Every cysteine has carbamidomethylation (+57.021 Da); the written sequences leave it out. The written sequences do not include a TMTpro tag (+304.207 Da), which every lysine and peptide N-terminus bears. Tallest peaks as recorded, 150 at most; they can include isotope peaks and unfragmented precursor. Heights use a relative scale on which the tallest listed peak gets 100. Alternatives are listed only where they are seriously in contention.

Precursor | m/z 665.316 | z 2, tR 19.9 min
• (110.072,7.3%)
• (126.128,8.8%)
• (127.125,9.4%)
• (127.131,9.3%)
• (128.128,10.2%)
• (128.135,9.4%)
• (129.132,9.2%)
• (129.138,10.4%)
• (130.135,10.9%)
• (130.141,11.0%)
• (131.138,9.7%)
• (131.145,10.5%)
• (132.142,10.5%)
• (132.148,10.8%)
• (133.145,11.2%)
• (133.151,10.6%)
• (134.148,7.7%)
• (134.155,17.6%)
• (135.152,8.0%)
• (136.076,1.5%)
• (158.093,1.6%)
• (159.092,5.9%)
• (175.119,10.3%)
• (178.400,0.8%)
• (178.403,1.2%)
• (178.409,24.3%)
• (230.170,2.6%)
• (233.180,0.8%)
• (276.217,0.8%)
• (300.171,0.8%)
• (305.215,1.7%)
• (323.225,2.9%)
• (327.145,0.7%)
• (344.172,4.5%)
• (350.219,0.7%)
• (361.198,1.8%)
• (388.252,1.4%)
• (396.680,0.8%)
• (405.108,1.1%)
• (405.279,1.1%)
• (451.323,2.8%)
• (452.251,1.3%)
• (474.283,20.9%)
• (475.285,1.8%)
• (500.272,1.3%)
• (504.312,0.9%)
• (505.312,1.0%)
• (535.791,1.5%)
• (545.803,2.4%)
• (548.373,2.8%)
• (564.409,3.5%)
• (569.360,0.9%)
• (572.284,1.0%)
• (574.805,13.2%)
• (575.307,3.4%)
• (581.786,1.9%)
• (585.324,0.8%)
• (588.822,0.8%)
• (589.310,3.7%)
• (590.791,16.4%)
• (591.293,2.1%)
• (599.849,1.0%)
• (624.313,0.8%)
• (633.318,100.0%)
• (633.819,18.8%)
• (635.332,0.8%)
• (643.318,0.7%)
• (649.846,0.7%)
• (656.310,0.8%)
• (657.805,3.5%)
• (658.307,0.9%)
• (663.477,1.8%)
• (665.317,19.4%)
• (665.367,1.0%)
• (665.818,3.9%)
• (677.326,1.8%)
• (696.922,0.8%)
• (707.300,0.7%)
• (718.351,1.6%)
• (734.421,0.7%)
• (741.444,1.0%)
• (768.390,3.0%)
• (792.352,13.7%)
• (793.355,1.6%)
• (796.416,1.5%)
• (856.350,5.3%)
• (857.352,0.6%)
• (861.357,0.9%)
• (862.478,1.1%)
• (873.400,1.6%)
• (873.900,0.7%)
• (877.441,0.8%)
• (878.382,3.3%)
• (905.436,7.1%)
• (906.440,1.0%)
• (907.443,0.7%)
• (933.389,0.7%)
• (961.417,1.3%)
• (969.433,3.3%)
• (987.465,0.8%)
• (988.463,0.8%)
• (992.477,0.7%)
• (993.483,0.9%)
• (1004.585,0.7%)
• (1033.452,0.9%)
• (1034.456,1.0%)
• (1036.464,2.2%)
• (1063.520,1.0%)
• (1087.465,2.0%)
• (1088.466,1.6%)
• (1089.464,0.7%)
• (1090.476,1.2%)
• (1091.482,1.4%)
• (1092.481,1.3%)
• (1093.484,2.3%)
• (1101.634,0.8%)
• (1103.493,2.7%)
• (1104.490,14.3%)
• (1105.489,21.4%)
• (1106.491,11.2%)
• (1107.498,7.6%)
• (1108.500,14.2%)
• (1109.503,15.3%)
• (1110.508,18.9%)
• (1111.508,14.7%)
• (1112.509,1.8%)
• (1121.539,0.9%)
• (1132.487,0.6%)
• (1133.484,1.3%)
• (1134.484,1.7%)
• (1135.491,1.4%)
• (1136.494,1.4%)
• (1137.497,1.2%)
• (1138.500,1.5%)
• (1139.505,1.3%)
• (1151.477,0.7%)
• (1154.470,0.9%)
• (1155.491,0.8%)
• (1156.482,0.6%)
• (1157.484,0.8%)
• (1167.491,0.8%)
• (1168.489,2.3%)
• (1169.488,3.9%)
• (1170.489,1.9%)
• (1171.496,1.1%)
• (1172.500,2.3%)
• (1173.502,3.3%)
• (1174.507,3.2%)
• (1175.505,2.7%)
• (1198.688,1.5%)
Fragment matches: 175.12 is y1; 361.20 is y2; 474.28 is y3; 589.31 is y4; 718.35 is y5; 878.38 is y6; 452.25 is b1; 856.35 is b4; 969.43 is b5; 158.09 is y1-NH3; 344.17 is y2-NH3; 572.28 is y4-NH3; 861.36 is y6-NH3; 677.33 is b3-CH4SO; 792.35 is b4-CH4SO; 905.44 is b5-CH4SO; 633.32 is precursor-CH4SO²⁺; 656.31 is precursor-H2O²⁺; 665.32 is precursor²⁺; 159.09 is immonium W; 305.22 is tag ion; 126.13 is reporter ion; 127.13 is reporter ion; 127.13 is reporter ion; 128.13 is reporter ion; 128.14 is reporter ion; 129.13 is reporter ion; 129.14 is reporter ion; 130.14 is reporter ion; 130.14 is reporter ion; 131.14 is reporter ion; 131.15 is reporter ion; 132.14 is reporter ion; 132.15 is reporter ion; 133.15 is reporter ion; 133.15 is reporter ion; 134.15 is reporter ion; 134.16 is reporter ion; 135.15 is reporter ion; 475.29 is y3 iso1; 633.82 is precursor-CH4SO²⁺ iso1; 665.82 is precursor²⁺ iso1; 793.36 is b4-CH4SO iso1; 857.35 is b4 iso1; 906.44 is b5-CH4SO iso1; 907.44 is b5-CH4SO iso2
Proposed sequence: M[+15.9949]CEDLWR
Probability correct: 0.99
Elemental formula: C50[13C]7H89N13[15N]2O17S2; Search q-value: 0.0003; From protein: UDP-glucose 4-epimerase (GALE, Q14376); Protein's organism: Homo sapiens; Order taken from the database: none

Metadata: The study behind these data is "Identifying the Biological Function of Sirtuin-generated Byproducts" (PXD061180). Species of origin: Homo sapiens. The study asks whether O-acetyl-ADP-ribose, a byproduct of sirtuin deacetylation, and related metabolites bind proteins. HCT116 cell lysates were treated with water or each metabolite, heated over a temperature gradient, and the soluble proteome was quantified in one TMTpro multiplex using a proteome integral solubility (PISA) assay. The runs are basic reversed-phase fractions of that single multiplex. Conditions of this sample: strain: HCT116; material: cell lysate; extract: soluble fraction after 48-58 °C heat gradient; multiplexed treatments: water control, O-acetyl-ADP-ribose, ADP-ribose, nicotinamide, NAD, AMP (1 mM each). Proteolytic enzyme: trypsin. Fragmentation was carried out by HCD, with Orbitrap Fusion Lumos as the instrument.